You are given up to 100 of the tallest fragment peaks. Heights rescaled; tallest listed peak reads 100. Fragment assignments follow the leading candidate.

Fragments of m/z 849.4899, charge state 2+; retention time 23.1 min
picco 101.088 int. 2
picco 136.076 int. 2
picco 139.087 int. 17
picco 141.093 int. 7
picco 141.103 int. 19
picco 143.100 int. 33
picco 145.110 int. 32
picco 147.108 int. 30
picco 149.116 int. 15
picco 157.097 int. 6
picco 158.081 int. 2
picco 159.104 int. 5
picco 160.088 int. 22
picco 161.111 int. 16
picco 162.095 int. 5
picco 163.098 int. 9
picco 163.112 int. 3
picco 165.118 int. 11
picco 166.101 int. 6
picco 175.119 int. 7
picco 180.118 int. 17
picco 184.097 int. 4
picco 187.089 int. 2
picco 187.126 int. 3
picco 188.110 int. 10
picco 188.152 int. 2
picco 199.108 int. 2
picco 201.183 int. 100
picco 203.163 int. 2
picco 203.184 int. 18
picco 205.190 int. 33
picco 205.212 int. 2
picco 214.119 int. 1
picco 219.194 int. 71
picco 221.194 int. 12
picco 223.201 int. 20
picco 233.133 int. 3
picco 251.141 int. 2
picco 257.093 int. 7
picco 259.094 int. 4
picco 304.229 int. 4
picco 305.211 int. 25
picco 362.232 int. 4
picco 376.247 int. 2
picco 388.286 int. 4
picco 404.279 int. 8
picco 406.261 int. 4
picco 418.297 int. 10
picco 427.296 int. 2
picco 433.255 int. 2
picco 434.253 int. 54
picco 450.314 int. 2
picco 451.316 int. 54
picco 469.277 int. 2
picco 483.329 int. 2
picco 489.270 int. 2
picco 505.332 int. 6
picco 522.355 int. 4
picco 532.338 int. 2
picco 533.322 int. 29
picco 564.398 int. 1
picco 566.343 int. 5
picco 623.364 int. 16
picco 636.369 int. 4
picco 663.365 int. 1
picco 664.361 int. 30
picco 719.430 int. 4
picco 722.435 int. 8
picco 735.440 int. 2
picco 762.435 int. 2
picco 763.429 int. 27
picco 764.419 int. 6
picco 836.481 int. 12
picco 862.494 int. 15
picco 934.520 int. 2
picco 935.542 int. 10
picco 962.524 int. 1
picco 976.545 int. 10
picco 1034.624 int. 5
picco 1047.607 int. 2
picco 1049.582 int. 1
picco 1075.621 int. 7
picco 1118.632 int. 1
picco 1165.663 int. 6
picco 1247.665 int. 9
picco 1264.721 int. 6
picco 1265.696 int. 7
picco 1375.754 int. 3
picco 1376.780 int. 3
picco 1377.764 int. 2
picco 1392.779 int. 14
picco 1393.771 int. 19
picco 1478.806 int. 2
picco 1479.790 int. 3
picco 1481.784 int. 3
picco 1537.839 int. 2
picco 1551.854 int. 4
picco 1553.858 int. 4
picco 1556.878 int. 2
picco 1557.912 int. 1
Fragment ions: 451.316 = y1 +K[iTRAQ8plex], 566.343 = y2 +D, 623.364 = y3 +G, 722.435 = y4 +V, 836.481 = y5 +N, 935.542 = y6 +V, 1034.624 = y7 +V, 1165.663 = y8 +M, 1264.721 = y9 +V, 434.253 = b1 +[iTRAQ8plex]-E, 533.322 = b2 +V, 664.361 = b3 +M, 763.429 = b4 +V, 862.494 = b5 +V, 976.545 = b6 +N, 1075.621 = b7 +V, 1247.665 = b9 +GD, 406.261 = a1, 505.332 = a2, 636.369 = a3, 735.440 = a4, 305.211 = cleaved tag
Peptide: [iTRAQ8plex]-EVMVVNVGDK[iTRAQ8plex] (prob. 0.99)
Modified residues: an iTRAQ 8-plex tag on the N-terminus and an iTRAQ 8-plex tag on K10 | Chemical formula: C60[13C]14H128N18[15N]2O22S | Monoisotopic mass: 1696.9643 Da | Error: +0.5 ppm | Intensity explained: 33% | Bonds covered: 9 of 9 | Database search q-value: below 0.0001 | From protein: ATP synthase subunit gamma (A0A3Q1FEA9) | Protein positions: 123-132 | Order taken from the database: none

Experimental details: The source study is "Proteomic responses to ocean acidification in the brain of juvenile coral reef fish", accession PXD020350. Biological source: Acanthochromis polyacanthus. Sample conditions: material: whole brain; time: juvenile, 5 weeks old; extract: protein, tryptic peptides, SCX fractionated; mixed channels: control and elevated CO2 (short-term, long-term, inter-generational) for sensitive and tolerant parental phenotypes. The enzyme used for digestion was trypsin. Data were collected on Q Exactive HF.